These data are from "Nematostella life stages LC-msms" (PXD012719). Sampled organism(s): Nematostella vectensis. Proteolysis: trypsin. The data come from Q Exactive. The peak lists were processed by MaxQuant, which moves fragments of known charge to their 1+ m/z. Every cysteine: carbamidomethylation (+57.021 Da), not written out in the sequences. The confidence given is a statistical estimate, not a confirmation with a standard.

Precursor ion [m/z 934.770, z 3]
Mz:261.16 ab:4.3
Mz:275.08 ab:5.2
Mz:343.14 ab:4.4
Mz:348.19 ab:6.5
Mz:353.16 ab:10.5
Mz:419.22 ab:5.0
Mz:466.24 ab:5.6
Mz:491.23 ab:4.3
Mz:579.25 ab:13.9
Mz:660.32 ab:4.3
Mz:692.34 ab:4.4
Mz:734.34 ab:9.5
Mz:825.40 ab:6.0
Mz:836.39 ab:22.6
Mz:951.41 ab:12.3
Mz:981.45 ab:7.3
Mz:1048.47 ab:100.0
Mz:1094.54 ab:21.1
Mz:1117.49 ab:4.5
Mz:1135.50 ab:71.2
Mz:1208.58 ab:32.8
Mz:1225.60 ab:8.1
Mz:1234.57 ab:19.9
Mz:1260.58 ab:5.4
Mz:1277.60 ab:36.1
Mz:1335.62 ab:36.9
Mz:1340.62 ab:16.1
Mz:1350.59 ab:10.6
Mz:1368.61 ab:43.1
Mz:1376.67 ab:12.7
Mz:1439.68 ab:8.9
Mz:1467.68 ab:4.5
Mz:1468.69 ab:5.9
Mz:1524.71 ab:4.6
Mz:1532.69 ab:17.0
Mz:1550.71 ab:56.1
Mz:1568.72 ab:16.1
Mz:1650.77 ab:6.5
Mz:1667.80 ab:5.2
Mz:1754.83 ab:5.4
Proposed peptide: TNHIGHTGYLNCVTVSPDGSLCASGGK
Posterior probability: 99%
PTMs: only the fixed ones
Share of listed intensity explained: 87%
Bond coverage: 18 of 26
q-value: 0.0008
Protein: Small ribosomal subunit protein RACK1 (NEMVEDRAFT_v1g167953, A7S9A5)
Taxon: Nematostella vectensis
Order taken from the database: T1-H3, G5-H6, T7-Y9, G19-S20, G25-K27
Ion assignments:
Mz:261.16 ab:4.3 assignment:y3
Mz:275.08 ab:5.2 assignment:int NC
Mz:343.14 ab:4.4 assignment:n/a
Mz:348.19 ab:6.5 assignment:y4
Mz:353.16 ab:10.5 assignment:b3
Mz:419.22 ab:5.0 assignment:y5
Mz:466.24 ab:5.6 assignment:b4
Mz:491.23 ab:4.3 assignment:b9^2
Mz:579.25 ab:13.9 assignment:y6
Mz:660.32 ab:4.3 assignment:b6
Mz:692.34 ab:4.4 assignment:y7
Mz:734.34 ab:9.5 assignment:b13^2
Mz:825.40 ab:6.0 assignment:b15-18^2
Mz:836.39 ab:22.6 assignment:y9
Mz:951.41 ab:12.3 assignment:y10
Mz:981.45 ab:7.3 assignment:b9
Mz:1048.47 ab:100.0 assignment:y11
Mz:1094.54 ab:21.1 assignment:b10
Mz:1117.49 ab:4.5 assignment:y12-18
Mz:1135.50 ab:71.2 assignment:y12
Mz:1208.58 ab:32.8 assignment:b11
Mz:1225.60 ab:8.1 assignment:n/a
Mz:1234.57 ab:19.9 assignment:y13
Mz:1260.58 ab:5.4 assignment:n/a
Mz:1277.60 ab:36.1 assignment:n/a
Mz:1335.62 ab:36.9 assignment:y14
Mz:1340.62 ab:16.1 assignment:a12
Mz:1350.59 ab:10.6 assignment:b12-18
Mz:1368.61 ab:43.1 assignment:b12
Mz:1376.67 ab:12.7 assignment:n/a
Mz:1439.68 ab:8.9 assignment:a13
Mz:1467.68 ab:4.5 assignment:b13
Mz:1468.69 ab:5.9 assignment:b13 iso1
Mz:1524.71 ab:4.6 assignment:n/a
Mz:1532.69 ab:17.0 assignment:n/a
Mz:1550.71 ab:56.1 assignment:b14-18
Mz:1568.72 ab:16.1 assignment:b14
Mz:1650.77 ab:6.5 assignment:b15-17
Mz:1667.80 ab:5.2 assignment:b15
Mz:1754.83 ab:5.4 assignment:b16